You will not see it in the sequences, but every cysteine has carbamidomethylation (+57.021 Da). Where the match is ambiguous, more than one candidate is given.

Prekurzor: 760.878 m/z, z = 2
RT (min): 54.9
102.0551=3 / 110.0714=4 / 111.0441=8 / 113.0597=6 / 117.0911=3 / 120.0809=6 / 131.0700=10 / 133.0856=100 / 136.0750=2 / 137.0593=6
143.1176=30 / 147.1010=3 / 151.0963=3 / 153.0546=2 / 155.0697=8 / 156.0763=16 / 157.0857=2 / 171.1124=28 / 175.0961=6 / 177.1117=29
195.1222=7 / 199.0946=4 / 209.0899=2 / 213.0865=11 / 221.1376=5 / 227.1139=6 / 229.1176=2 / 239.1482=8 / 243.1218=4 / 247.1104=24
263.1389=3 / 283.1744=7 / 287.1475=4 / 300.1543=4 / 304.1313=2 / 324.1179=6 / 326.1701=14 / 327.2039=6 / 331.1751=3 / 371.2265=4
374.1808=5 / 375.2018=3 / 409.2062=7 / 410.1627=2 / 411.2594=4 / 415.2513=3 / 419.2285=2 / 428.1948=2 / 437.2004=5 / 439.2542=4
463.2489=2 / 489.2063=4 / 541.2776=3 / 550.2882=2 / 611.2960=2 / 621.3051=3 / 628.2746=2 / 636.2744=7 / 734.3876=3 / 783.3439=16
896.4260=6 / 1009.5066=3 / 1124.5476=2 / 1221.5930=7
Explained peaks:
* 156.08 = y1 +H
* 227.11 = y2 +A
* 374.18 = y3 +F
* 489.21 = y4 +D
* 636.27 = y5 +F
* 783.34 = y6 +F
* 896.43 = y7 +I
* 1009.51 = y8 +L
* 1124.55 = y9 +D
* 1221.59 = y10 +P
* 611.30 = y10++
* 171.11 = b2 +AV
* 300.15 = b3 +E
* 143.12 = a2
* 326.17 = VEP internal
* 439.25 = PDLI internal
* 102.06 = imm E
* 110.07 = imm H
* 120.08 = imm F
Candidate peptides: {"AVEPDLIFFDFAH": "99%"}
Mods: none
Matched intensity: 33%
Backbone bonds with an ion: 11 of 12
Measured neutral mass: 1519.741 Da
Termini: one end was not made by the enzyme

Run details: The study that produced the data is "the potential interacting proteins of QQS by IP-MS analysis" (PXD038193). The sample under study is from Arabidopsis thaliana. Anthers at flower stages 12-15 were collected; proteins were immunoprecipitated via the FLAG or GFP tag and analysed by LC-MS/MS on an LTQ instrument. Sample conditions: material: anthers; time: flower stage 12-15; genotype: QQS overexpression (35S:QQS-Flag); extract: anti-FLAG immunoprecipitation. Proteins were subjected to digestion with trypsin. Note that the data were acquired on LTQ with HCD fragmentation.